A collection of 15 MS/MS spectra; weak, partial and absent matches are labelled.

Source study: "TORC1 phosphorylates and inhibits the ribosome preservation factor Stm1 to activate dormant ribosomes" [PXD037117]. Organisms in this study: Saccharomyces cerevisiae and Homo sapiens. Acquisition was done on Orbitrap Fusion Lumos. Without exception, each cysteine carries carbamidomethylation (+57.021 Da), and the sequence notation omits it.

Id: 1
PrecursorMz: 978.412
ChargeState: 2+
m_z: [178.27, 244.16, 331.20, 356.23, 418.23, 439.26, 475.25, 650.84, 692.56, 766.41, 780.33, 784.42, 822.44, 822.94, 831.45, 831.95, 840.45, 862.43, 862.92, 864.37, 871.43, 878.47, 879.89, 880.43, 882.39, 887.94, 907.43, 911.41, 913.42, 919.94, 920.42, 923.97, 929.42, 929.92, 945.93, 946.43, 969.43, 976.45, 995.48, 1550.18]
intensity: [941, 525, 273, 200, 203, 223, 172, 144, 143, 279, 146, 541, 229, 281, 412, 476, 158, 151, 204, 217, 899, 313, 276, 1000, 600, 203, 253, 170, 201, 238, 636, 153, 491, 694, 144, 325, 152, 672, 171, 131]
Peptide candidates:
- KINT[Phospho]NET[Phospho]LPSS[Phospho]LSSPK (prob. 75%)
- KINT[Phospho]NET[Phospho]LPS[Phospho]SLSSPK (prob. 15%)
Identified fragments for the first candidate:
ion	m/z
y2	244.16
y3	331.20
b3	356.23
y4	418.23
b4-H3PO4	439.26
b6	780.33
y8-H3PO4	784.42
y8	882.39
precursor-H3PO4++	929.42
precursor-H3PO4++ 13C	929.92
b8-H3PO4	976.45
y9	995.48

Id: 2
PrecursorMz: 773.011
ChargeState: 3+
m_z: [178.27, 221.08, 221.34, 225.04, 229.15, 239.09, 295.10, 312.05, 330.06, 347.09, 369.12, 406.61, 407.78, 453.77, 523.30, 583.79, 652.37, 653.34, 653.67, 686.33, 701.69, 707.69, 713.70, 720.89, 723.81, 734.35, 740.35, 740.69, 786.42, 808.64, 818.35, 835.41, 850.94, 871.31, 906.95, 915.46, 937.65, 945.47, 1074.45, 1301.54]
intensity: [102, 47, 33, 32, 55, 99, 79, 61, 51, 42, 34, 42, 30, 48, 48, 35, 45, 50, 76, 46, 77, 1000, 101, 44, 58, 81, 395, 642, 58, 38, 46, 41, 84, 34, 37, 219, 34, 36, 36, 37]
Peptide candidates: no reliable match

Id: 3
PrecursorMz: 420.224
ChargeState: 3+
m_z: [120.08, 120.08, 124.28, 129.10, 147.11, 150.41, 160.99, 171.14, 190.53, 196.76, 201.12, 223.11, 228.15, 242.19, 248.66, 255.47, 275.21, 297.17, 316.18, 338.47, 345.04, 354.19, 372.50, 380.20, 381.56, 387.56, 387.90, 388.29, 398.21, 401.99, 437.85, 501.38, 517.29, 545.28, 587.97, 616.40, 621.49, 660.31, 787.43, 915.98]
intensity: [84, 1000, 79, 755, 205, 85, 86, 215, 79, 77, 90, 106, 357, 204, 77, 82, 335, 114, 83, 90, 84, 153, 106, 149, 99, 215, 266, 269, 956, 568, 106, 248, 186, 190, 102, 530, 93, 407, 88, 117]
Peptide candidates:
- RAS[Phospho]TFDLLKK (prob. 75%)
- RAST[Phospho]FDLLKK (prob. 20%)
Identified fragments for the first candidate:
ion	m/z
Imm-F	120.08
y1-H2O	129.10
y1	147.11
b2	228.15
internal LK	242.19
y2	275.21
b3-H3PO4	297.17
precursor-H3PO4+++	387.56
precursor-H3PO4+++ 13C	387.90
y3	388.29
b4-H3PO4	398.21
y4	501.38
b5-H3PO4	545.28
y5	616.40
b6-H3PO4	660.31

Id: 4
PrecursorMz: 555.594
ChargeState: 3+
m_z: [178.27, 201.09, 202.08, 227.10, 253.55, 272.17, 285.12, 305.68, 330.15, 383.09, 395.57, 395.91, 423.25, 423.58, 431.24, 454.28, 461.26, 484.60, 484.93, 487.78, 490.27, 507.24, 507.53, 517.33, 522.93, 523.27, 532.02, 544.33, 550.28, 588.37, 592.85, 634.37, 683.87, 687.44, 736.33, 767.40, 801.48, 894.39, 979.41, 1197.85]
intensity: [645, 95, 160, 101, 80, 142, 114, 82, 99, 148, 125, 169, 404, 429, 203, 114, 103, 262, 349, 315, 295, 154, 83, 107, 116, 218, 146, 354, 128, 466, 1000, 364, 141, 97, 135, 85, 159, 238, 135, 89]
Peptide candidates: not identified

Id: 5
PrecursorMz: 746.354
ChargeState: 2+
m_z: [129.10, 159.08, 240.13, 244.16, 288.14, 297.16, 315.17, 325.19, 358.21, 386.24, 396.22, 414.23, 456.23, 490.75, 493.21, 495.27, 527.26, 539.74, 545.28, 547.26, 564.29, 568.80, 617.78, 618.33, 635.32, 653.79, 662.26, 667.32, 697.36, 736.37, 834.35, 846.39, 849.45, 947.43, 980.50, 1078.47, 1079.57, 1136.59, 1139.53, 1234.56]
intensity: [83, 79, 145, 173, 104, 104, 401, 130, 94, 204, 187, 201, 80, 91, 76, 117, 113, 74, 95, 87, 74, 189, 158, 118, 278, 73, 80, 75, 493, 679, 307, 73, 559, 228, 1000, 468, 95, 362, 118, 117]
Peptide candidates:
- ASVGVMITAS[Phospho]HNPK (prob. 99%)
Calculated monoisotopic mass: 1490.6953 Da
Identified fragments:
ion	m/z
y1-H2O	129.10
b2	159.08
b3-H2O	240.13
y2	244.16
internal GVM	288.14
b4-H2O	297.16
b4	315.17
y3	358.21
a5	386.24
b5-H2O	396.22
b5	414.23
y9-H3PO4++	490.75
y4	495.27
b6-H2O	527.26
y9++	539.74
b6	545.28
y5-H3PO4	564.29
y11-H3PO4++	568.80
y11++	617.78
y12-H3PO4++	618.33
y6-H3PO4	635.32
y5	662.26
y12++	667.32
precursor-H3PO4++	697.36
y7-H3PO4	736.37
y7	834.35
y8-H3PO4	849.45
y8	947.43
y9-H3PO4	980.50
y9	1078.47
y10-H3PO4	1079.57
y11-H3PO4	1136.59
y11	1234.56

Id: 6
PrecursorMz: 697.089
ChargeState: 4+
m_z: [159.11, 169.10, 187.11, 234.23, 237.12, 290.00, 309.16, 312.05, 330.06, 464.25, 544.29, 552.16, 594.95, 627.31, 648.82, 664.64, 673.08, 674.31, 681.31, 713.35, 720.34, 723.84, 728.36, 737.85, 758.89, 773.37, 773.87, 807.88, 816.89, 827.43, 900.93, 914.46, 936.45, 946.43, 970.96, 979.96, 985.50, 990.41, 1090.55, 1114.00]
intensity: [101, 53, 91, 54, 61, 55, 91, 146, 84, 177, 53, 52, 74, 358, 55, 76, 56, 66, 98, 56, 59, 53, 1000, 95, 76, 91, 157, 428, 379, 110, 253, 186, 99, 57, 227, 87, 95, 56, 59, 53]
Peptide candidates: unknown

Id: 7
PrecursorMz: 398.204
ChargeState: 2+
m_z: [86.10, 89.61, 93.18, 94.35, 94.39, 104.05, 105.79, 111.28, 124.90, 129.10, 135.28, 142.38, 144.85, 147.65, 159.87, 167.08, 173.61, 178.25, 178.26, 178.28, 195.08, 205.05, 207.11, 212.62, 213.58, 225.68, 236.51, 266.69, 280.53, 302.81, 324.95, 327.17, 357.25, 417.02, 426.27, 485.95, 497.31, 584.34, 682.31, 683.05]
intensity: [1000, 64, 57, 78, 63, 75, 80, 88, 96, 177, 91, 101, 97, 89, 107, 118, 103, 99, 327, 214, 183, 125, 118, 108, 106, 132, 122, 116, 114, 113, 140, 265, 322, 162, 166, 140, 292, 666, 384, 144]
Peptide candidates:
- ISAS[Phospho]PLK (prob. 99%)
Calculated monoisotopic mass: 794.3939 Da
Identified fragments:
ion	m/z
Imm-L/I	86.10
y1-H2O	129.10
y3	357.25
y4-H3PO4	426.27
y5-H3PO4	497.31
y6-H3PO4	584.34
y6	682.31

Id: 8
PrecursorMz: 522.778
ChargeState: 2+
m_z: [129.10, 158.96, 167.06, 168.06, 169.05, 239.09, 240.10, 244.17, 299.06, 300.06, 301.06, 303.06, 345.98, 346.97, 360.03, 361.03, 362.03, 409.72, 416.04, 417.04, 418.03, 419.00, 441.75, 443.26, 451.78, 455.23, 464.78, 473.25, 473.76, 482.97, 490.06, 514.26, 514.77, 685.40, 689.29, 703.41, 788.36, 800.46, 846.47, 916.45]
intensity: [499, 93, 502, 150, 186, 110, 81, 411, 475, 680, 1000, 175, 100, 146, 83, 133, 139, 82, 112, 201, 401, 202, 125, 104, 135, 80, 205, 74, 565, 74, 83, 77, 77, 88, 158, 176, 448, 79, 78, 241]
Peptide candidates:
- KKVYTT[Phospho]PK (prob. 55%)
- KKVY[Phospho]TTPK (prob. 20%)
- KKVYT[Phospho]TPK (prob. 20%)
Identified fragments for the first candidate:
ion	m/z
y1-H2O	129.10
y2	244.17
precursor-NH3++	514.26
precursor-NH3++ 13C	514.77
y5	689.29
b6-H3PO4	703.41
y6	788.36
b7-H3PO4	800.46
y7	916.45

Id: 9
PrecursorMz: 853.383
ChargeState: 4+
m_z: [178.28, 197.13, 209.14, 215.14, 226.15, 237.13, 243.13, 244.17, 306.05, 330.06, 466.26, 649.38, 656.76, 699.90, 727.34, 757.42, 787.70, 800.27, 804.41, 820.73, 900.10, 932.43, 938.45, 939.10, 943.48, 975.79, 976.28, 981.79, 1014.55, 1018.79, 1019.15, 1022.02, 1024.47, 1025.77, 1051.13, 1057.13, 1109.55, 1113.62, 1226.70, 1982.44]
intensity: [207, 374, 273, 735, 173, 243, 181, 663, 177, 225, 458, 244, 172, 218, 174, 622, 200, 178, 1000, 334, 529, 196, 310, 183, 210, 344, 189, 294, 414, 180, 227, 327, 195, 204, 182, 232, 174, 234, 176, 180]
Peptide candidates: unassigned

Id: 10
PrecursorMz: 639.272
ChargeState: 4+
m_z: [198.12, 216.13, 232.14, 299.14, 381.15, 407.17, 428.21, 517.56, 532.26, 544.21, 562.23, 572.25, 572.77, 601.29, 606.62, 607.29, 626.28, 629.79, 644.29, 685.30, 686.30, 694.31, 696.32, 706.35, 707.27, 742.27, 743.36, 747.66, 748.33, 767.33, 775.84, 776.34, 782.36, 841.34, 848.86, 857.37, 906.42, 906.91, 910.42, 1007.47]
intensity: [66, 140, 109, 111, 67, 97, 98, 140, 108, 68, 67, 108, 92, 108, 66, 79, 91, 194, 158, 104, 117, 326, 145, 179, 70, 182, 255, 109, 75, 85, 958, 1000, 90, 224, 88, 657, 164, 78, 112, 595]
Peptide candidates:
- SKT[Phospho]ESEVYYENHPQSYYHGR (prob. 50%)
- SKTES[Phospho]EVYYENHPQSYYHGR (prob. 35%)
- S[Phospho]KTESEVYYENHPQSYYHGR (prob. 15%)
Identified fragments for the first candidate:
ion	m/z
b2-H2O	198.12
b2	216.13
y2	232.14
internal ENH	381.15
b4-H3PO4	428.21
y12+++	517.56
y4	532.26
internal YENH	544.21
y9++	572.77
y10++	629.79
b6-H3PO4	644.29
y11-H2O++	685.30
y11++	694.31
b6	742.27
b7-H3PO4	743.36
y12-NH3++	767.33
y12++	775.84
internal PQSYYH	776.34
y6	782.36
b7	841.34
y13-NH3++	848.86
y13++	857.37
b8-H3PO4	906.42
y14++	906.91
y7	910.42
y8	1007.47

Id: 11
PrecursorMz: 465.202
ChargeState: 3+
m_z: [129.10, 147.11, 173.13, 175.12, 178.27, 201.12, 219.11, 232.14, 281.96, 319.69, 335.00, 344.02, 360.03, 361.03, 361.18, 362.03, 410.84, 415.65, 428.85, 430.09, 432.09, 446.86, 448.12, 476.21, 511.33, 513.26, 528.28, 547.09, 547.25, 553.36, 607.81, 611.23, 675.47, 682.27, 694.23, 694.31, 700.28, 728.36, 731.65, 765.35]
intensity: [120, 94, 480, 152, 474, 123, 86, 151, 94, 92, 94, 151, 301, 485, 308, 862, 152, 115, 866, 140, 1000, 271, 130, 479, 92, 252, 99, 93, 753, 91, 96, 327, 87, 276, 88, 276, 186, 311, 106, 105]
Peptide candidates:
- RAS[Phospho]FSAFADEGR (prob. 90%)
- RASFS[Phospho]AFADEGR (prob. 10%)
Calculated monoisotopic mass: 1392.5823 Da
Identified fragments for the first candidate:
ion	m/z
y1	175.12
y2	232.14
y3	361.18
y4	476.21
y5	547.25
b5-H2O	611.23
b6-H2O	682.27
y6	694.31
b6	700.28
y7	765.35

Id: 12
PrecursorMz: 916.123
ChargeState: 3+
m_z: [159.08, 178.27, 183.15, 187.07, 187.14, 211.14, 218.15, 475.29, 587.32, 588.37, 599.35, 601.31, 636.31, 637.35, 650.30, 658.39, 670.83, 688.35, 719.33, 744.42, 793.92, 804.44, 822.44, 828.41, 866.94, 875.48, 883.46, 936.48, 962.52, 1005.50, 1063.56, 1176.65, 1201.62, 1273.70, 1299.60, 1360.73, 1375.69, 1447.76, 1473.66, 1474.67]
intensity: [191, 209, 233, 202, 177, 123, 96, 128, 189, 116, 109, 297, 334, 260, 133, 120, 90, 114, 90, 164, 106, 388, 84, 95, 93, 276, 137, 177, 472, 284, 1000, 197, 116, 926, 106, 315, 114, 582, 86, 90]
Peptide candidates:
- KSSLNKYDS[Phospho]PVSSPITSASELGSIAK (prob. 98%)
Calculated monoisotopic mass: 2745.3474 Da
Identified fragments:
ion	m/z
internal SA	159.08
internal PI-CO	183.15
internal PI	211.14
y2	218.15
y5	475.29
y6	588.37
b11-H3PO4++	601.31
y13++	637.35
b11++	650.30
b6	658.39
b13-H3PO4++	688.35
y8	804.44
y17++	822.44
y9	875.48
precursor-H3PO4+++	883.46
b8	936.48
y10	962.52
b9-H3PO4	1005.50
y11	1063.56
y12	1176.65
b11-H3PO4	1201.62
y13	1273.70
b11	1299.60
y14	1360.73
b13-H3PO4	1375.69
y15	1447.76
b13	1473.66
b13 13C	1474.67

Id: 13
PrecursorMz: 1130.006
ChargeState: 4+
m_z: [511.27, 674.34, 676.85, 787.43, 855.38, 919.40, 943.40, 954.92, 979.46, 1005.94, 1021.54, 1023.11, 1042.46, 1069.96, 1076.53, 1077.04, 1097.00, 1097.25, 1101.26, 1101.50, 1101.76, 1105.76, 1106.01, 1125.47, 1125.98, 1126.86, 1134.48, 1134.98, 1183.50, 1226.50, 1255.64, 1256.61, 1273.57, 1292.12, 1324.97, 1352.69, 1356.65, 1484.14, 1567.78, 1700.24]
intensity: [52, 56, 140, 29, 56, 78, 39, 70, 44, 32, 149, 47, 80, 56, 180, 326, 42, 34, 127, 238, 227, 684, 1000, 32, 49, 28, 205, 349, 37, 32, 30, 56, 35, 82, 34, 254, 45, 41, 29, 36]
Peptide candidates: no peptide assigned

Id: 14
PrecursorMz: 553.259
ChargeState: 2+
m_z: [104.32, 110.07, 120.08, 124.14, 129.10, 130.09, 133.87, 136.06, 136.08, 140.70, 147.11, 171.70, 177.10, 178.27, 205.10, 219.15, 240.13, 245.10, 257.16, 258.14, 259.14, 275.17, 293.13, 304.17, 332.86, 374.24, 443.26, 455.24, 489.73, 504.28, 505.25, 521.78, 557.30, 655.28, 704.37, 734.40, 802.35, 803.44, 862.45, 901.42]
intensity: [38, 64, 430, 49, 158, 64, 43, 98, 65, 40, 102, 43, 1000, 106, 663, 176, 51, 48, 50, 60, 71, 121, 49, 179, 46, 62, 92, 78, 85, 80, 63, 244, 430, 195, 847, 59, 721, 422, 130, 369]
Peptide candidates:
- GFVFNS[Phospho]VQK (prob. 99%)
Calculated monoisotopic mass: 1104.5005 Da
Identified fragments:
ion	m/z
Imm-F	120.08
y1-H2O	129.10
y1-NH3	130.09
y1	147.11
a2	177.10
b2	205.10
y2-H2O	257.16
y2-NH3	258.14
y2	275.17
b3	304.17
y3	374.24
y4-H3PO4	443.26
y5-H3PO4	557.30
y5	655.28
y6-H3PO4	704.37
y6	802.35
y7-H3PO4	803.44
y7	901.42

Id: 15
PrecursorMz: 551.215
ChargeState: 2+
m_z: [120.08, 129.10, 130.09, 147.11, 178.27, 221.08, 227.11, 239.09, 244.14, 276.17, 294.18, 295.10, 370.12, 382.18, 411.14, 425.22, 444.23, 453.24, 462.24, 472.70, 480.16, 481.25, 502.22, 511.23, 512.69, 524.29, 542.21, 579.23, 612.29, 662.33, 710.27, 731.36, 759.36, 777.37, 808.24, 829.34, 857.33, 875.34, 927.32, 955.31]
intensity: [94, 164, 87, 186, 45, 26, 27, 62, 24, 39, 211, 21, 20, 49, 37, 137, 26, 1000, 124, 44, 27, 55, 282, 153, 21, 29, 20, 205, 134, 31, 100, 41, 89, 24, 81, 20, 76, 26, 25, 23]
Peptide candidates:
- SRS[Phospho]S[Phospho]VMFK (prob. 90%)
- S[Phospho]RSS[Phospho]VMFK (prob. 5%)
Calculated monoisotopic mass: 1100.4127 Da
Identified fragments for the first candidate:
ion	m/z
Imm-F	120.08
y1-H2O	129.10
y1-NH3	130.09
y1	147.11
b2-NH3	227.11
b2	244.14
y2-H2O	276.17
y2	294.18
b3	411.14
y3	425.22
b4-H3PO4	480.16
precursor-H3PO4++	502.22
y4	524.29
precursor-H2O++	542.21
b5-H3PO4	579.23
b6-H3PO4	710.27
b6	808.24
b7-H3PO4	857.33
a7	927.32
b7	955.31